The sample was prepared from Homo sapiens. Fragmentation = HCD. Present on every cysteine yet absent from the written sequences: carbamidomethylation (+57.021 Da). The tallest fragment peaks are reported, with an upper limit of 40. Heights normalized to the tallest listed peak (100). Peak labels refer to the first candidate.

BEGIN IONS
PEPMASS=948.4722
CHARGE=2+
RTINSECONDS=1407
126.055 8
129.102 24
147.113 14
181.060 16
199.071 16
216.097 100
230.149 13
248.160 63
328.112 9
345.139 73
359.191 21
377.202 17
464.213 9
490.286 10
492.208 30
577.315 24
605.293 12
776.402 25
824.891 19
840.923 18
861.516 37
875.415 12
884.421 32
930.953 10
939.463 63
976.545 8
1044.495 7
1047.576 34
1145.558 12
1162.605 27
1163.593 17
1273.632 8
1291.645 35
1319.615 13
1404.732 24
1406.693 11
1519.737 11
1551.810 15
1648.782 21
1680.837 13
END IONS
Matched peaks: 147.113 is y1 | 248.160 is y2 | 377.202 is y3 | 490.286 is y4 | 577.315 is y5 | 861.516 is y7 | 976.545 is y8 | 1047.576 is y9 | 1162.605 is y10 | 1291.645 is y11 | 1404.732 is y12 | 1551.810 is y13 | 776.402 is y13^2 | 1680.837 is y14 | 840.923 is y14^2 | 216.097 is b2 | 345.139 is b3 | 492.208 is b4 | 605.293 is b5 | 1319.615 is b11 | 1519.737 is b13 | 1648.782 is b14 | 824.891 is b14^2 | 875.415 is b15^2 | 129.102 is y1-18 | 230.149 is y2-18 | 359.191 is y3-18 | 1273.632 is y11-18 | 199.071 is b2-17 | 328.112 is b3-17 | 464.213 is a4 | 939.463 is p-18^2
Assignment: SQEFLEDADRKSLETK
Posterior probability: 0.99
Other contenders: none found
Calculated mass: 1894.9272 Da; Mass error: +1.4 ppm; Matched intensity: 88%; Bond coverage: 13 of 15; From protein: Vascular cell adhesion protein 1 (VCAM1, P19320); Location: 161-176; Protein's organism: Homo sapiens; Precursor neutral mass: 1894.930 Da; Stretches of unproven order: S1-Q2, R10-K11